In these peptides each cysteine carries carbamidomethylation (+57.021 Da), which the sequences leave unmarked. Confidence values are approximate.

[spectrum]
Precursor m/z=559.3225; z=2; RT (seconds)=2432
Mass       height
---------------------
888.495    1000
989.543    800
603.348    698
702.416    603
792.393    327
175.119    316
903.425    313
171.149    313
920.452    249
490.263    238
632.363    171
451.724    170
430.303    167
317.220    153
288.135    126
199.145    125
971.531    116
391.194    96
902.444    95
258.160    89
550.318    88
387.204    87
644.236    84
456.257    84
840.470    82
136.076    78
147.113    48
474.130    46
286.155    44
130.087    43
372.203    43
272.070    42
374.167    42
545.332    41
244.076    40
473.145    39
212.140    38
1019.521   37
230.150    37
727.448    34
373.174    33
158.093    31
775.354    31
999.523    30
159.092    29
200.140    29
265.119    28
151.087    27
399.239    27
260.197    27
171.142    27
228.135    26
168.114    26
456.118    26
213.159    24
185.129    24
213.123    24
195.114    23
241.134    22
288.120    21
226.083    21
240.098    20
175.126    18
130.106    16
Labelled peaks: y1-17 (158.09), Imm-W (159.09), y1 (175.12), b2-18 (212.14), b2-17 (213.12), internal VL (213.16), b2 (230.15), internal WV-28 (258.16), internal WV (286.16), internal TW (288.14), y3-17 (374.17), internal TWV (387.20), y3 (391.19), internal WVL (399.24), y4 (490.26), p-18^2 (550.32), y5 (603.35), y6 (702.42), b6 (727.45), y7 (888.50), y8-18 (971.53), y8 (989.54)
Candidate peptides:
* KTWVLVTDR: 0.99
Modifications: none
Chemical formula: C51H84N14O14
Precursor error: +1.2 ppm
Share of listed intensity explained: 58%
Cleavages seen: 7 of 8
Source protein: Titin (Ttn, A2ASS6)
Taxon: Mus musculus

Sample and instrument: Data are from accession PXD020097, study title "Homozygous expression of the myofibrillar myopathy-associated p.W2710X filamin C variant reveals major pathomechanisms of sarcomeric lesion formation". The sample derives from Mus musculus. Enzyme: trypsin. Spectra were acquired on Q Exactive.